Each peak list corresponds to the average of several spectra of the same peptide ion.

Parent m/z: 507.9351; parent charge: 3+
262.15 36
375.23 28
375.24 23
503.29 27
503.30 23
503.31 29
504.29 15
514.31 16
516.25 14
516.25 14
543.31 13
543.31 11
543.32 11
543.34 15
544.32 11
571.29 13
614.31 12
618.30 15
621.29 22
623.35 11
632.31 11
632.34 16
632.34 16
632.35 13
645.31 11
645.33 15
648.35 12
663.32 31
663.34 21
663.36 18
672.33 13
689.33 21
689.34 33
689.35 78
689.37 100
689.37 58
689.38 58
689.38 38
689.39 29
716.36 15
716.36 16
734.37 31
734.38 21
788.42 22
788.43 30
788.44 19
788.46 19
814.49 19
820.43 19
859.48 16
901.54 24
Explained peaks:
262.15 y2 +SR
375.24 y3 +L
503.29 y4 +Q
632.34 y5 +E
689.37 y6 +G
788.42 y7 +V
859.48 y8 +A
516.25 b5
663.34 b6 +F
734.37 b7 +A
614.31 y5-H2O
672.33 y6-NH3
544.32 y10-H2O++
645.33 b6-H2O
716.36 b7-H2O
504.29 y4 iso1
Peptide call: LSDTVFAVGEQLSR (99%)
Calculated monoisotopic mass: 1520.7835 Da | Intensity explained: 32% | Backbone bonds with an ion: 8 of 13

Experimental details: The sample was prepared from Zea mays. Which fragmentation method? CID.